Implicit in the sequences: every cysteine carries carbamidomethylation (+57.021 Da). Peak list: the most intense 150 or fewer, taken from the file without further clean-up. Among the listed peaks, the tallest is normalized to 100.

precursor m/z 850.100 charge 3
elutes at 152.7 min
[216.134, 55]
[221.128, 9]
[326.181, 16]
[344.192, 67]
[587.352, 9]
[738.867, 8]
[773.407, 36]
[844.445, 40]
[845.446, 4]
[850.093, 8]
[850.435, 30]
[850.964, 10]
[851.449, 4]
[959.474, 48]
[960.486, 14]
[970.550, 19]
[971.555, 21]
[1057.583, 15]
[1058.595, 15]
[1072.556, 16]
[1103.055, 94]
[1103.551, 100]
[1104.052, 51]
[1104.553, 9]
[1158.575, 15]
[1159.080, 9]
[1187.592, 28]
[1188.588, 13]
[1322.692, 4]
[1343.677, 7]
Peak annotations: 587.352 is y5, 773.407 is y7 +GE, 844.445 is y8 +A, 959.474 is y9 +D, 1072.556 is y10 +I, 1187.592 is y11 +D, 1343.677 is y13 +GV, 1103.055 is y21++, 216.134 is b2 +SK, 344.192 is b3 +Q, 221.128 is b4++ +P, 738.867 is b14++, 1158.575 is y22-NH3++, 326.181 is b3-H2O, 850.093 is p+++, 845.446 is y8 M+1, 960.486 is y9 M+1, 1103.551 is y21++ M+1, 1104.052 is y21++ M+2, 1104.553 is y21++ M+3, 1159.080 is y22-NH3++ M+1, 1188.588 is y11 M+1
Sequence: SKQPSLSYKDAGVDIDAGEALVER 90%
Molecular formula: C109H178N30O40; Calculated monoisotopic mass: 2547.2817 Da; Intensity explained: 85%; Bond coverage: 10 of 23; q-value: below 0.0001; Organism: Pseudomonas putida; Observed mass: 2547.278 Da

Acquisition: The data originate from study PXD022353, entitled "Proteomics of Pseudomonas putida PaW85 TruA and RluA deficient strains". This sample is of Pseudomonas putida KT2440 origin. Experimental condition: strain: PaW85 (KT2440 isogenic); material: whole cells; genotype: rluA deletion; medium: M9 glucose + casamino acids; time: mid-log phase. The proteins had been digested by trypsin. The peptides were measured on LTQ Orbitrap XL.